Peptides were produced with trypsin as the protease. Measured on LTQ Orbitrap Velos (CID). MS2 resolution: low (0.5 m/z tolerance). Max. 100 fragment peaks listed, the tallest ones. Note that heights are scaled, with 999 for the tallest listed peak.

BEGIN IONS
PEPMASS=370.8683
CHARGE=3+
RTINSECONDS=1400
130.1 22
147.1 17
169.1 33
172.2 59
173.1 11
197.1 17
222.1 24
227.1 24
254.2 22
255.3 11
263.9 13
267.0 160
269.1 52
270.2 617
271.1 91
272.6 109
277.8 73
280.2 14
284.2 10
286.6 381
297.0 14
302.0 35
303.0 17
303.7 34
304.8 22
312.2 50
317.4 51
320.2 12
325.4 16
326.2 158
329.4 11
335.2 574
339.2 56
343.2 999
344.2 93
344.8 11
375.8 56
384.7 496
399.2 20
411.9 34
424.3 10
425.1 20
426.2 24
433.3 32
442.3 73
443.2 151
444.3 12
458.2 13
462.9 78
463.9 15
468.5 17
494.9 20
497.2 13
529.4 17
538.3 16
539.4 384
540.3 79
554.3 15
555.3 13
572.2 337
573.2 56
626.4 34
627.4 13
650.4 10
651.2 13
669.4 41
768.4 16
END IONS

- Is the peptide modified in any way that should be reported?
  None.

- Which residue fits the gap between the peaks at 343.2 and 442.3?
  The separation is 99.1, consistent with valine (V) at residue mass 99.1.

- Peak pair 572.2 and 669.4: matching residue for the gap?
  Gap: 97.2 | Match: proline (P) | Residue mass: 97.1

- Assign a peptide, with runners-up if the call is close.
  NRGDEPVPVK (0.99)

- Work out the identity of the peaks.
  * 343.2 = y(3) +PVK
* 172.2 = y(3) 2+
* 442.3 = y(4) +V
* 539.4 = y(5) +P
* 270.2 = y(5) 2+
* 443.2 = b(4)
* 572.2 = b(5) +E
* 286.6 = b(5) 2+
* 669.4 = b(6) +P
* 384.7 = b(7) 2+ +V
* 433.3 = b(8) 2+ +P
* 130.1 = y(1)-NH3
* 254.2 = b(2)-NH3
* 426.2 = b(4)-NH3
* 444.3 = b(4) iso1
* 540.3 = y(5) iso1
* 573.2 = b(5) iso1

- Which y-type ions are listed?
  y3, y4 and y5.

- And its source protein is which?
  Large ribosomal subunit protein uL11 (rplK, Q600J6, Mesomycoplasma hyopneumoniae), residues 45 to 54.

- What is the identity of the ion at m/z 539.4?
  m/z 539.4 is labelled y(5), which refers to the last 5 residues (PVPVK), charge 1+.